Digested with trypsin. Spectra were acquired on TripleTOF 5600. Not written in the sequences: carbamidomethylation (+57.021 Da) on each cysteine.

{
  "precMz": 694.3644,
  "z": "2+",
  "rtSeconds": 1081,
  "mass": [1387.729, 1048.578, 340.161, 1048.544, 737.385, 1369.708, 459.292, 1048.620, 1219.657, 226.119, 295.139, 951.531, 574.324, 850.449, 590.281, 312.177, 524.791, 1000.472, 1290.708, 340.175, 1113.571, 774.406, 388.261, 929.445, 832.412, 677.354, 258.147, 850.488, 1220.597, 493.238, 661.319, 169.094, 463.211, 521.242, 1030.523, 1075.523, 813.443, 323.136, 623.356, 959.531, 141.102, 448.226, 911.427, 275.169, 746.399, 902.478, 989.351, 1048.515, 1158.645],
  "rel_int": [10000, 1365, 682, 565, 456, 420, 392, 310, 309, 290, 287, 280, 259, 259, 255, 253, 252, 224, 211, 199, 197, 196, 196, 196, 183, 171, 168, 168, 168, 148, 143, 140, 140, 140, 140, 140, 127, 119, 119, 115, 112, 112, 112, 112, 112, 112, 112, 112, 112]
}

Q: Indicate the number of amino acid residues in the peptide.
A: Residue count: 13.

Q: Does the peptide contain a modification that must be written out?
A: No, none.

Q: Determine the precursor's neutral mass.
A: Taking the proton mass 1.00728 off the m/z and then multiplying by 2 gives 1386.714 Da.

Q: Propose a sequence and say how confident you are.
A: PAGNPTLYDAIQK
Confidence: very strong
Runners-up: -

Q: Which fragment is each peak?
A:
275.169 y2 +QK
388.261 y3 +I
459.292 y4 +A
574.324 y5 +D
737.385 y6 +Y
850.488 y7 +L
951.531 y8 +T
1048.578 y9 +P
524.791 y9++
1219.657 y11 +GN
169.094 b2 +PA
226.119 b3 +G
340.161 b4 +N
929.445 b9
1000.472 b10 +A
1113.571 b11 +I
258.147 y2-NH3
323.136 b4-NH3
521.242 b6-NH3
911.427 b9-H2O
141.102 a2
1387.729 precursor
661.319 internal PTLYDA

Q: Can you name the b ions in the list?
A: b2, b3, b4, b9, b10 and b11.

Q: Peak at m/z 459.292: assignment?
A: The ion y4 accounts for m/z 459.292: the last 4 residues (AIQK), charge 1+.